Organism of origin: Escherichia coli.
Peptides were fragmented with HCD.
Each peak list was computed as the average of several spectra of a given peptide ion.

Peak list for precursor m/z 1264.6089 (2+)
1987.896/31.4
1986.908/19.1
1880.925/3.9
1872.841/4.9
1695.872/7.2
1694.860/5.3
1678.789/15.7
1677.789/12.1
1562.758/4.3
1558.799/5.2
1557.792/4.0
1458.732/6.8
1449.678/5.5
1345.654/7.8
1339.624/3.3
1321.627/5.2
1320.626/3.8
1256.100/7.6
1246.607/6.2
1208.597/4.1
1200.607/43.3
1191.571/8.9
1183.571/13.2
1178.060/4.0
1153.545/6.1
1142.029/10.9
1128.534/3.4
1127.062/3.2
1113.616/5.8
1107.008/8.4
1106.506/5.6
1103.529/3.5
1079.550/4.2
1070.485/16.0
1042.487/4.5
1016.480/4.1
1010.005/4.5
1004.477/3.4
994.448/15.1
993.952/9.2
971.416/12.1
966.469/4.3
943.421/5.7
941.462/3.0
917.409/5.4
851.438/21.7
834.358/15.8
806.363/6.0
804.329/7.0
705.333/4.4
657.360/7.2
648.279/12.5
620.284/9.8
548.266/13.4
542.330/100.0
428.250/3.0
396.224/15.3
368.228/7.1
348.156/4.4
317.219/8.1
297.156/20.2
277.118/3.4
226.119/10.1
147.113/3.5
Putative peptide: FEAYHWHVIHEIDGHDPQAVK
Reliability: firm
Mods: none
Chemical formula: C117H162N32O32
Calculated mass: 2527.2033 Da
Matched intensity: 79%
Cleavages seen: 17 of 20
Protein match: Transketolase 2 (tktB, P33570)
Residues: 204-224
Assignments: 147.113 = y1; 226.119 = int PQ; 277.118 = b2; 297.156 = int PQA; 317.219 = y3; 348.156 = b3; 396.224 = int PQAV; 428.250 = y4-NH3; 542.330 = y5; 620.284 = a5; 648.279 = b5; 657.360 = y6; 806.363 = a6; 834.358 = b6; 851.438 = y8; 943.421 = a7; 966.469 = y9; 971.416 = b7; 993.952 = b16^2; 994.448 = b16^2 isotope; 1042.487 = b17^2; 1070.485 = b8; 1079.550 = y10; 1106.506 = b18^2; 1107.008 = b18^2 isotope; 1142.029 = b19^2; 1183.571 = b9; 1191.571 = b20^2; 1208.597 = y11; 1256.100 = parent-NH3^2; 1320.626 = b10; 1321.627 = b10 isotope; 1345.654 = y12; 1449.678 = b11; 1458.732 = y13; 1557.792 = y14; 1558.799 = y14 isotope; 1562.758 = b12; 1677.789 = b13; 1678.789 = b13 isotope; 1694.860 = y15; 1695.872 = y15 isotope; 1880.925 = y16; 1986.908 = b16; 1987.896 = b16 isotope